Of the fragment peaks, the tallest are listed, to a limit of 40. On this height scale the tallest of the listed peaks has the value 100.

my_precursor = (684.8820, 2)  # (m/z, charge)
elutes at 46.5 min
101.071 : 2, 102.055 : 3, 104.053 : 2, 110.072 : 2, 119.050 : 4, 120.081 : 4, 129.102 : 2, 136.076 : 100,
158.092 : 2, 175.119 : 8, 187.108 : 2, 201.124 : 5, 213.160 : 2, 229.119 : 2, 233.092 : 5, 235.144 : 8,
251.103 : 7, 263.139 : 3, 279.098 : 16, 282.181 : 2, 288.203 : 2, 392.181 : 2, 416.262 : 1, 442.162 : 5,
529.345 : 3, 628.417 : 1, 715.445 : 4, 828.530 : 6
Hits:
* YDYVLSVLQLR (confidence 99%)
PTMs: none; Calculated monoisotopic mass: 1367.7449 Da; Intensity explained: 87%; Protein match: Outer membrane protein TolC (tolC, A0AAW4AV72); Residues the ladder does not order: Y1-D2
Peak identities: Q immonium (101.071) | Y immonium (136.076) | y1-NH3 (158.092) | y1 (175.119) | internal SV (187.108) | internal LS (201.124) | internal VL (213.160) | internal YV-CO (235.144) | a2 (251.103) | internal YV (263.139) | b2 (279.098) | y2 (288.203) | y3 (416.262) | b3 (442.162) | y4 (529.345) | y5 (628.417) | y6 (715.445) | y7 (828.530)

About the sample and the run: Sample origin: Vibrio anguillarum. Protease used: trypsin. Instrument: Q Exactive; fragmentation: HCD.